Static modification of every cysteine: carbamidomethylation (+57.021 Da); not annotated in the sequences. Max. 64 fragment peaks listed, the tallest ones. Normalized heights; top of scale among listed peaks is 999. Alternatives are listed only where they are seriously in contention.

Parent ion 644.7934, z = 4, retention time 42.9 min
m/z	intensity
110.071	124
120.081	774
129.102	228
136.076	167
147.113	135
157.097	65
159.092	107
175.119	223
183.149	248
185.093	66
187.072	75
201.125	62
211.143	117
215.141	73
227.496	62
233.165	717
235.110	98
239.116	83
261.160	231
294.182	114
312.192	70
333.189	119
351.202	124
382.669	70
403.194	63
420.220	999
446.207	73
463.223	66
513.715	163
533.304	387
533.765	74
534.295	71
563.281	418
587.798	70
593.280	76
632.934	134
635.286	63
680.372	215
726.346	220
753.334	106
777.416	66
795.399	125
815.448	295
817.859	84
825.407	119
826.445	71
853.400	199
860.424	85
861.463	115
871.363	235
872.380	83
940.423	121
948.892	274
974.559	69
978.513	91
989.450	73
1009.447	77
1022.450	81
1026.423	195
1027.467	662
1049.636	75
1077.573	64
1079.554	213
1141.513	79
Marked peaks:
- imm. H, 110.071
- imm. F, 120.081
- imm. Y, 136.076
- y1, 175.119
- int IS, 201.125
- int FI-CO, 233.165
- int FI, 261.160
- y3, 333.189
- y4-NH3, 403.194
- y4, 420.220
- b4, 446.207
- y8-NH3++, 463.223
- y5, 533.304
- b5, 593.280
- b15+++, 632.934
- int PERHD, 635.286
- y6, 680.372
- b12++, 753.334
- y7, 795.399
- y14++, 853.400
- b7, 871.363
- b15++, 948.892
Rank 1: KAMDFYDPERHDEFDFISGTR
P(correct): 99%
Lower-ranked matches: none
Modifications: none | Theoretical neutral mass: 2575.1438 Da | Precursor error: +0.3 ppm | Matched intensity: 50% | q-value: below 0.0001 | From protein: 3'-phosphoadenosine 5'-phosphosulfate synthase 2 (PAPSS2, A0AAA9SQ55) | Neutral mass: 2575.144 Da

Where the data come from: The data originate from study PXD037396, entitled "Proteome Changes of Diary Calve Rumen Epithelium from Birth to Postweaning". The biological material was derived from Bos taurus. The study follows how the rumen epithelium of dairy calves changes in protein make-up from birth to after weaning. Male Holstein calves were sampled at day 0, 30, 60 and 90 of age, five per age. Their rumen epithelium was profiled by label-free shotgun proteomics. Experimental condition: strain: Holstein; material: rumen epithelium. The peptides come from proteins digested with trypsin. Fragment spectra were generated by HCD and measured on Q Exactive HF.